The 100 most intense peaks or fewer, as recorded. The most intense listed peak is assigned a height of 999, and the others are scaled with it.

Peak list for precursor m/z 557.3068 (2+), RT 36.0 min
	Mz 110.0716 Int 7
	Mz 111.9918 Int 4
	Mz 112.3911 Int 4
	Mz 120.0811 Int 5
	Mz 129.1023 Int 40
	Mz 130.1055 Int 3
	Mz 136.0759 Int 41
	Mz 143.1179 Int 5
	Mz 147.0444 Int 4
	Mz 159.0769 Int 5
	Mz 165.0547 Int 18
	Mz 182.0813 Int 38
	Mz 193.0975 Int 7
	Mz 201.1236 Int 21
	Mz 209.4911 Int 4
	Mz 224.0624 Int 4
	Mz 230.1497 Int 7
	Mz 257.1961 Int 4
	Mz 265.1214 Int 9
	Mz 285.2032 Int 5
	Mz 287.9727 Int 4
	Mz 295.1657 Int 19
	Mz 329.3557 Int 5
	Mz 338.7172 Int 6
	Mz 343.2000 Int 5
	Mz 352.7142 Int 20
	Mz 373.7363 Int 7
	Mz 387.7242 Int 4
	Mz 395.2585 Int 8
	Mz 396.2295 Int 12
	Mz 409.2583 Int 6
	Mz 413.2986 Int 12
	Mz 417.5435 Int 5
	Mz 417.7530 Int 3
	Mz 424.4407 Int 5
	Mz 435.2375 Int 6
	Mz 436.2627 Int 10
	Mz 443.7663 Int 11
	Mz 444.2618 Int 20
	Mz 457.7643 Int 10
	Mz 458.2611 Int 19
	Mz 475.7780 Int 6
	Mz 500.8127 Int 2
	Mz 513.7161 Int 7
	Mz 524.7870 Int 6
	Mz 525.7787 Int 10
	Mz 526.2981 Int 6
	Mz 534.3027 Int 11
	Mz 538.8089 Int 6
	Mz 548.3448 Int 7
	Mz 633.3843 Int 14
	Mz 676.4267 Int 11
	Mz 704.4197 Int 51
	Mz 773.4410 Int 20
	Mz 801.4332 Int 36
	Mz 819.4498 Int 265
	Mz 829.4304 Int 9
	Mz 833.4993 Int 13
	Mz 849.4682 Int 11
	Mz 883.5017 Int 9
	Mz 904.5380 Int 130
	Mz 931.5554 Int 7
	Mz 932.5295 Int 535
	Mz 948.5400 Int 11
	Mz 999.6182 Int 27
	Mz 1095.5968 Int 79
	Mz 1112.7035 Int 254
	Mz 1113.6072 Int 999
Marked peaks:
182.08  y1 +Y
295.17  y2 +L
285.20  b2 +RK
413.30  b3 +K
633.38  b5 +GY
704.42  b6 +A
352.71  b6^2
819.45  b7 +D
932.53  b8 +L
801.43  b7-H2O
457.76  b8-H2O^2
458.26  b8-NH3^2
676.43  a6
904.54  a8
1113.61  precursor
136.08  imm Y
Proposed peptides:
1. RKKGYADLY (prob. 0.99)
Modifications: none
Calculated monoisotopic mass: 1112.5978 Da
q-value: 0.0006
From protein: Transmembrane ascorbate-dependent reductase CYB561 (CYB561, P49447)
Taxon: Homo sapiens
Neutral mass: 1112.599 Da
Order not shown by the fragments: R1-K2, G4-Y5

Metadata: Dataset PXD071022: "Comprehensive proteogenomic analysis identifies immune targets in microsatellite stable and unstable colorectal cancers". The sample is from Homo sapiens. Recorded for this sample: material: primary tumor tissue (colon); clinical group: colorectal adenocarcinoma; extract: HLA class I peptides (W6/32 immunoprecipitation). Take into account that no protease digestion was applied to these peptides. Mass spectrometer used: Orbitrap Ascend.